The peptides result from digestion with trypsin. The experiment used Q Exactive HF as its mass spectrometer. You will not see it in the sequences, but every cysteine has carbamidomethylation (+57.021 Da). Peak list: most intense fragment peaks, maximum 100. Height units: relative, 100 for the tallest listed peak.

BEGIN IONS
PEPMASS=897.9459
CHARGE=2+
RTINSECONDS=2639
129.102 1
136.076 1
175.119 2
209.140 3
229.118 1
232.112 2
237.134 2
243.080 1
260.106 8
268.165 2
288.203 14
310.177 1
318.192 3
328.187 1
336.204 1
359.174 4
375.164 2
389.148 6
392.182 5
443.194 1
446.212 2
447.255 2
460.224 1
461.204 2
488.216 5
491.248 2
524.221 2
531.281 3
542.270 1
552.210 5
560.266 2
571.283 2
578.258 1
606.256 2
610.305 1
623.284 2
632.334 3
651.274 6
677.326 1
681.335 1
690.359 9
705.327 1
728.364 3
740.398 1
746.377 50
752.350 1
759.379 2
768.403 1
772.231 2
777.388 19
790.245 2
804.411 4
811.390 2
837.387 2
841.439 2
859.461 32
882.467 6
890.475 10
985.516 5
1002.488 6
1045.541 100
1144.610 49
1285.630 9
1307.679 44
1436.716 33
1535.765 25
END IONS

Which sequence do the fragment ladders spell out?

With a charge of 2+, the precursor at m/z 897.9459 amounts to 1793.877 Da as a neutral molecule.

y-ion series, C-terminus onward, starting at 19.018 (water plus a proton):
y1 175.119: +156.101 = R
y2 288.203: +113.084 = L/I
y 531.281: +243.078 = a mass that would fit D + Q, or E + N
y 632.334: +101.053 = T
y 746.377: +114.043 = a gap consistent with N, or G + G
y 859.461: +113.084 = L/I
y 1045.541: +186.080 = W
y 1144.610: +99.069 = V
y 1307.679: +163.069 = Y
y 1436.716: +129.037 = E
Whole peptide (MH+) minus the last y ion: 358.17 = residues not identified by this step

Stepping through the b ions from the N-terminus, beginning from a proton (1.007):
b2 260.106: +259.099 = a mass that would fit C(+57.02) + V, or M + Q
b3 359.174: +99.068 = V
b4 488.216: +129.042 = E
b5 651.274: +163.058 = Y

These singly charged ions give only part of the sequence: (259.099 Da)VEYVWL(114.043 Da)T(243.078 Da)LR. L is written for L/I.

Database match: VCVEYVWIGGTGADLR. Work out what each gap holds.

- VC[+57.0215]: calculated 259.099, observed 259.099
- GG: calculated 114.043, observed 114.043
- GAD: calculated 243.086, observed 243.078
Calculated mass 1793.877 Da; observed 1793.877 Da.

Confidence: 0.99
Explained peaks: 175.119 -> y1, 288.203 -> y2, 531.281 -> y5, 632.334 -> y6, 746.377 -> y8, 859.461 -> y9, 1045.541 -> y10, 1144.610 -> y11, 1307.679 -> y12, 1436.716 -> y13, 768.403 -> y14++, 260.106 -> b2, 359.174 -> b3, 488.216 -> b4, 651.274 -> b5, 728.364 -> y8-H2O, 232.112 -> a2, 460.224 -> a4, 623.284 -> a5, 229.118 -> int VE, 389.148 -> int CVE, 392.182 -> int VEY, 491.248 -> int VEYV, 552.210 -> int CVEY, 578.258 -> int EYVW, 136.076 -> Imm-Y